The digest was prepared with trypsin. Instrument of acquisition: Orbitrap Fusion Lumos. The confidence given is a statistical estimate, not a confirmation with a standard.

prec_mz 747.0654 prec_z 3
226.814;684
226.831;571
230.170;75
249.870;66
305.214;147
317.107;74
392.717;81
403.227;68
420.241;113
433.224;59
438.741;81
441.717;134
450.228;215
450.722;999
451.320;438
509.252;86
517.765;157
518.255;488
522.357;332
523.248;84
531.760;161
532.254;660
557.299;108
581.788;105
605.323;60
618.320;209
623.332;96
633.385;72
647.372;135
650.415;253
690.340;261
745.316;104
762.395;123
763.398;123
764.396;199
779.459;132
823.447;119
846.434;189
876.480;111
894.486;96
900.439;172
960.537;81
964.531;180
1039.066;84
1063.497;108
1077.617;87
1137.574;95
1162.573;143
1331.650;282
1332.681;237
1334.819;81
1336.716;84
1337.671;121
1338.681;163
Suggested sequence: (tmtpro)-N(deam)HLDDYVIGQEQAK(tmtpro)
Conf.: almost certain, 99%
PTMs: a TMTpro tag on the N-terminus, deamidation on N1 and a TMTpro tag on K14
Molecular formula: C86[13C]14H157N21[15N]4O32
Calculated mass: 2238.1778 Da
Error: -1.5 ppm
Intensity explained: 44%
Bonds covered: 11 of 13
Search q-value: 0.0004
Neutral mass: 2238.174 Da
Assignments: tag ion 305.214, b1 420.241, b5-H2O 2+ 441.717, b5 2+ 450.722, y1 451.320, y2 522.357, b6-H2O 2+ 523.248, b6 2+ 532.254, b2 557.299, b7 2+ 581.788, y3-NH3 633.385, y3 650.415, y4 779.459, b5 900.439, y6 964.531, b6 1063.497, y7 1077.617, b7 1162.573, b9 1332.681